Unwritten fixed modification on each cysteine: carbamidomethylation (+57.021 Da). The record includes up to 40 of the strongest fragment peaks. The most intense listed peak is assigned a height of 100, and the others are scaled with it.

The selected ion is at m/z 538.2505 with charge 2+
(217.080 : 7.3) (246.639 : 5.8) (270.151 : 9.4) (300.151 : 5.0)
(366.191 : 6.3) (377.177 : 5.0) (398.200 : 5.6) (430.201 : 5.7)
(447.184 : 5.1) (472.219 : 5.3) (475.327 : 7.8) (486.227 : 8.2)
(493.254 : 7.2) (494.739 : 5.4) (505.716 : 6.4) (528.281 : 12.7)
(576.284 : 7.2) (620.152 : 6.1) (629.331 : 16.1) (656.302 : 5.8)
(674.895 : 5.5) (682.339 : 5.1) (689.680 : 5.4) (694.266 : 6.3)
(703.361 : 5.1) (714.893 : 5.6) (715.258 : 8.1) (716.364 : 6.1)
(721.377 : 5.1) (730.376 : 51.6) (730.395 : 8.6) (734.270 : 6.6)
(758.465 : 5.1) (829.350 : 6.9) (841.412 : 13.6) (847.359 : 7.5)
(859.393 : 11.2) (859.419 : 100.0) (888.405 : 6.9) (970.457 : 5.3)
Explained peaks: 528.281 (y4), 629.331 (y5), 730.376 (y6), 859.419 (y7), 494.739 (y8(2+)), 217.080 (b2), 841.412 (y7-H2O), 970.457 (y8-H2O), 486.227 (y8-NH3(2+))
Ranking: {"SEETTSFFK": "99%"}
Modifications: none
Theoretical neutral mass: 1074.4870 Da
Matched intensity: 53%
Cleavages seen: 5 of 8
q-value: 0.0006
Neutral mass: 1074.486 Da
Order not fixed by the main ion series: S6-K9

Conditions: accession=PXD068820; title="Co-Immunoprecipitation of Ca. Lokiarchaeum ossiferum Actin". The sample material stems from Candidatus Lokiarchaeum ossiferum. Experimental condition: material: formaldehyde-crosslinked cell lysate; treatment: anti-Lokiactin antibody pull-down; extract: immunoprecipitation, on-bead digest. Proteins were proteolysed with trypsin. The peptides were measured on timsTOF HT.